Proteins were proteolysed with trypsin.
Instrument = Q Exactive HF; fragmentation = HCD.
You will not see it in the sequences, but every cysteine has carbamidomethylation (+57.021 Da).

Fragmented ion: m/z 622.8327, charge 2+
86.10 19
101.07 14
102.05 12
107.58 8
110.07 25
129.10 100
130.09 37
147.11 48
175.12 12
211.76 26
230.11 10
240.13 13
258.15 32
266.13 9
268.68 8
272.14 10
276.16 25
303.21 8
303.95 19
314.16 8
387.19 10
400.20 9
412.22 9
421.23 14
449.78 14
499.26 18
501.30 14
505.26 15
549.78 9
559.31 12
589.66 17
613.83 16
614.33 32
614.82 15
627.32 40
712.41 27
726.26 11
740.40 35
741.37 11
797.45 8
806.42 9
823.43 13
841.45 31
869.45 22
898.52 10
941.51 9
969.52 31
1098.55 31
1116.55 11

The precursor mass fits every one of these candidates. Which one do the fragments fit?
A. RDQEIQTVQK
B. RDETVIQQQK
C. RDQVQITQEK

C, sequence RDQVQITQEK. In terms of matched b and y ions, the counts are 5 for A, 4 for B and 14 for C.

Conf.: 99%
Ions assigned: immonium L/I = 86.10 | immonium Q = 101.07 | immonium E = 102.05 | y(1)-18 = 129.10 | y(1)-17 = 130.09 | y(1) = 147.11 | internal TQ = 230.11 | y(2)-18 = 258.15 | b(2) = 272.14 | y(2) = 276.16 | b(5)(2+) = 314.16 | y(3)-17 = 387.19 | b(3) = 400.20 | b(7)-18(2+) = 412.22 | b(7)(2+) = 421.23 | b(4) = 499.26 | y(4) = 505.26 | b(9)(2+) = 549.78 | b(5) = 627.32 | a(6) = 712.41 | b(6) = 740.40 | b(7) = 841.45 | b(8) = 969.52 | b(9) = 1098.55